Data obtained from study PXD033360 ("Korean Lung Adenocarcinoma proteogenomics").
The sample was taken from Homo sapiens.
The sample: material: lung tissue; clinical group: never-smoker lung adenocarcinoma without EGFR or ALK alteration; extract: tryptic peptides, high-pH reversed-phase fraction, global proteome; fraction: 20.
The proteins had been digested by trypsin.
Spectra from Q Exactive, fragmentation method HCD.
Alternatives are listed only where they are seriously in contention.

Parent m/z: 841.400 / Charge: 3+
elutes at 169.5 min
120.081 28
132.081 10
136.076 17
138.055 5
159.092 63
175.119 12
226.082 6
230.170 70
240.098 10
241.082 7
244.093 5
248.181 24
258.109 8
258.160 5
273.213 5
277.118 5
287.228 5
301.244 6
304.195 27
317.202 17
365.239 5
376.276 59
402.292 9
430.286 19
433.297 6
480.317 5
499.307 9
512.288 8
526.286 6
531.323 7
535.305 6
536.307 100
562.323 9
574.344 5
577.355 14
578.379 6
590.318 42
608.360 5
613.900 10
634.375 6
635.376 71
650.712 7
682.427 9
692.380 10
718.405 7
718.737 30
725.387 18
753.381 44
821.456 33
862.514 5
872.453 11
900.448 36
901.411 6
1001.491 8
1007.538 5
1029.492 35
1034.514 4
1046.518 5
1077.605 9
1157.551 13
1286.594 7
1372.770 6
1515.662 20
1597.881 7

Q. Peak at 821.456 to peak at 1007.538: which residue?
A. That is a gap of 186.082, so it matches tryptophan (W) (residue mass 186.079).

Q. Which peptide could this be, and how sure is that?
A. (tmt)-SIC(cam)YFEQENDWWVC(cam)K(tmt) [firm]

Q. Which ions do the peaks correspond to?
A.
- 120.081: imm. F
- 136.076: imm. Y
- 159.092: imm. W
- 226.082: internal EN-H2O
- 230.170: intact tag
- 240.098: internal EQ-H2O
- 244.093: internal EN
- 258.109: internal EQ
- 277.118: internal FE
- 317.202: b1
- 376.276: y1
- 402.292: a2
- 430.286: b2
- 536.307: y2
- 562.323: a3
- 590.318: b3
- 635.376: y3
- 725.387: a4
- 753.381: b4
- 821.456: y4
- 872.453: a5
- 900.448: b5
- 1001.491: a6
- 1007.538: y5
- 1029.492: b6
- 1157.551: b7
- 1286.594: b8
- 1515.662: b10

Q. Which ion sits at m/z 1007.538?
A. m/z 1007.538 is assigned as y5, that is, the last 5 residues (WWVCK), charge 1+.